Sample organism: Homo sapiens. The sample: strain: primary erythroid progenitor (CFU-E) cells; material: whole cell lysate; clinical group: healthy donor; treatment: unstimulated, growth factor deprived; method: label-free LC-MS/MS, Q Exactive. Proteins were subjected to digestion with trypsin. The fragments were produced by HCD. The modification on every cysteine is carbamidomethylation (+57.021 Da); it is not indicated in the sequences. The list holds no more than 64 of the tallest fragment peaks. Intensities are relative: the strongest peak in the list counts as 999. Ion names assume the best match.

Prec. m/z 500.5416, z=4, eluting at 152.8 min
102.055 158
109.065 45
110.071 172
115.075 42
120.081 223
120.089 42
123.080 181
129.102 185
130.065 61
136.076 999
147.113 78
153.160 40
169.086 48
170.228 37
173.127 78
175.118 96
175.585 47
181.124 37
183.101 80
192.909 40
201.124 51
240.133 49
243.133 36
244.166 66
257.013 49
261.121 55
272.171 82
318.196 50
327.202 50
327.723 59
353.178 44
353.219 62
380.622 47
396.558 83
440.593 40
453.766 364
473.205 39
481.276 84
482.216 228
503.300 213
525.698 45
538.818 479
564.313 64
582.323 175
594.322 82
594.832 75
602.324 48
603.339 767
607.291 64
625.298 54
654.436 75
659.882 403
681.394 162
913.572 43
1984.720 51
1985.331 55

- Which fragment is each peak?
    175.118 y1+ +R
  272.171 y2+ +P
  181.124 y4+++ +LR
  654.436 y5+ +L
  327.723 y5++
  453.766 y7++ +HD
  503.300 y8++ +V
  538.818 y9++ +A
  603.339 y10++ +E
  659.882 y11++ +L
  240.133 b2+ +[Gln->pyro-Glu]-QK
  353.219 b3+ +L
  481.276 b4+ +Q
  582.323 b5+ +T
  681.394 b6+ +V
  594.832 y10-NH3++
  564.313 b5-H2O+
  173.127 int(TV-CO)
  201.124 int(TV)
  243.133 int(LE)
  102.055 imm E
  110.071 imm H

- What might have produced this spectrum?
  1. [Gln->pyro-Glu]-QKLQTVLEAVHDLLRPR (prob. 99%)

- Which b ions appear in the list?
  b2, b3, b4, b5 and b6.

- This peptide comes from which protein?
  Beta-parvin (PARVB, Q9HBI1), residues 147 to 163.

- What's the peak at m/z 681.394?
  The peak at m/z 681.394 comes from b6+, that is, the first 6 residues (QKLQTV), charge 1+.

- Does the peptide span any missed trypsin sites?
  The sequence shows 1: after K2.